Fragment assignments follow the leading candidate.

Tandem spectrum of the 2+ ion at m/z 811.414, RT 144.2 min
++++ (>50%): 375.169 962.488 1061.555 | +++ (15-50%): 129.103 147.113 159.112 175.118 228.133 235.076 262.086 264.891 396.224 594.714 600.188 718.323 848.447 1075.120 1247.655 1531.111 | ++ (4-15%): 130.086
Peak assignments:
  175.118 y1
  848.447 y8
  962.488 y9
  1061.555 y10
  1247.655 y12
  228.133 b2
  375.169 b3
  235.076 int(M(+15.99)S)
  262.086 int(NM(+15.99))
Putative peptide: INM(+15.99)SVVNSSTGEVLR (probable)
Modified residues: oxidation on M3
Elemental formula: C66H116N20O25S
Matched intensity: 64%
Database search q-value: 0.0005
From protein: UBC core domain-containing protein (TRIADDRAFT_63282, B3RVT1)
Location: 85-99
Neutral mass: 1620.813 Da
Order not fixed by the main ion series: I1-N2, S4-V5, S8-L14

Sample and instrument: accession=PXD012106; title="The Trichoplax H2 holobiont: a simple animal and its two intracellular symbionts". Species of origin: Trichoplax sp. H2. The sample: material: whole animals. The digesting enzyme was trypsin. Instrument used: Q Exactive. Fragmentation used: HCD.